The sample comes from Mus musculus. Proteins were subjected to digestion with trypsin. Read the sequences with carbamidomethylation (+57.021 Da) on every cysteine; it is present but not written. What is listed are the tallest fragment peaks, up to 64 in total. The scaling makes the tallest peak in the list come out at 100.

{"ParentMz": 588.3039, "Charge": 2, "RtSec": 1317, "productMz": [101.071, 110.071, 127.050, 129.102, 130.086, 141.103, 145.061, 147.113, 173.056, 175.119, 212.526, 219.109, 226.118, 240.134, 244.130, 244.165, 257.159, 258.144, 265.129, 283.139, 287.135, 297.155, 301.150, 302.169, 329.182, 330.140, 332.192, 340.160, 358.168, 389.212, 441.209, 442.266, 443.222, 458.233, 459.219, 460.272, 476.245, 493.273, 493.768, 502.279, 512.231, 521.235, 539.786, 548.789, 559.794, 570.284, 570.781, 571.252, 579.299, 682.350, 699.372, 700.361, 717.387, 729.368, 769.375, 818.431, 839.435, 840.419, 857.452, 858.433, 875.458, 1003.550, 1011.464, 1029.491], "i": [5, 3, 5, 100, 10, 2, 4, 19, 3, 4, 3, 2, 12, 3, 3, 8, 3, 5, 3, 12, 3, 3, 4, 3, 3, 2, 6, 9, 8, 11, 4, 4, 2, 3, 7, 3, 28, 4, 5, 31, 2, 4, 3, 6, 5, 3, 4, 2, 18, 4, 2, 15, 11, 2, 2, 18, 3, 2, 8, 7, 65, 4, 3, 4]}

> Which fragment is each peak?
y1 = 147.113, y3 = 332.192, y4 = 389.212, y5 = 476.245, y7 = 717.387, y8 = 818.431, y9 = 875.458, y10 = 1003.550, y10++ = 502.279, y11++ = 559.794, b2 = 173.056, b3 = 301.150, b4 = 358.168, b5 = 459.219, b7 = 700.361, b11 = 1029.491, y1-H2O = 129.102, y1-NH3 = 130.086, y2-H2O = 257.159, y2-NH3 = 258.144, y5-H2O = 458.233, y7-H2O = 699.372, y9-H2O = 857.452, y9-NH3 = 858.433, y10-H2O++ = 493.273, y10-NH3++ = 493.768, b3-H2O = 283.139, b4-H2O = 340.160, b5-H2O = 441.209, b7-H2O = 682.350, b8-H2O = 769.375, a2 = 145.061, prec-H2O++ = 579.299, int DK = 244.130, int GTQ = 287.135, int QLS = 329.182, int SGGQ = 330.140, immonium Q = 101.071

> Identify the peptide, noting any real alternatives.
GDKGTQLSGGQK
Confidence: 99%

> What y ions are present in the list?
y1, y3, y4, y5, y7, y8, y9, y10 and y11.